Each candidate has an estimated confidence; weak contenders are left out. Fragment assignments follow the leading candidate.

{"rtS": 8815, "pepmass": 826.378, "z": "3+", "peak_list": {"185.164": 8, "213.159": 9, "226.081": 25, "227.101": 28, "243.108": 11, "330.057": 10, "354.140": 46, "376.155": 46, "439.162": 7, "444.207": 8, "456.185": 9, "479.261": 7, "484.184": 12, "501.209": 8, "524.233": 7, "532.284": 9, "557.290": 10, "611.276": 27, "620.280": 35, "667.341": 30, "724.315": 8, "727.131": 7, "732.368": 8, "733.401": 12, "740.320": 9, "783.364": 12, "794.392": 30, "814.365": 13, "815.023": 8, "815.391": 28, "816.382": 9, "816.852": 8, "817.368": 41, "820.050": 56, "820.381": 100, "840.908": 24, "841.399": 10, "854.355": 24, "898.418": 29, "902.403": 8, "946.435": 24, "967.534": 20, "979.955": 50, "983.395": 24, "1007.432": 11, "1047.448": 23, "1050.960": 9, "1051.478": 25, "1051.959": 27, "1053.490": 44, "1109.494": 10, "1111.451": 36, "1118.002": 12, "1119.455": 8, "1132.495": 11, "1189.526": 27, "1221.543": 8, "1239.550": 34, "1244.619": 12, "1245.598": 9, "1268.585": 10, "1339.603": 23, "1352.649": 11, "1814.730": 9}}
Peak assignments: [(524.23, "y4"), (611.28, "y5 +S"), (740.32, "y6 +E"), (854.36, "y7 +N"), (983.40, "y8 +E"), (1111.45, "y9 +Q"), (1239.55, "y10 +K"), (620.28, "y10++"), (1352.65, "y11 +I"), (840.91, "y14++ +TQV"), (898.42, "y15++ +D"), (979.96, "y16++ +Y"), (1053.49, "y17++ +F"), (1118.00, "y18++ +Q(deam)"), (243.11, "b2 +QN"), (1109.49, "y18-NH3++"), (226.08, "b2-NH3"), (354.14, "b3-H2O"), (501.21, "b4-H2O"), (1221.54, "b10-NH3"), (820.38, "p-H2O+++"), (185.16, "internal VI-CO"), (213.16, "internal VI"), (444.21, "internal DTQV")]
Rank 1: QNQ(deam)FYDTQVIKQENESGYER, 0.40 / Q(deam)NQFYDTQVIKQENESGYER, 0.25 / QNQFYDTQVIKQENESGYER via the M+1 peak, 0.25
Observed mass: 2476.112 Da

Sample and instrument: The origin of the sample is Homo sapiens. Experimental condition: material: cell lysate tryptic digest; method: 1D RP UHPLC-MS/MS, 600 min gradient. Proteins were cut into peptides with trypsin. Frag. method: HCD.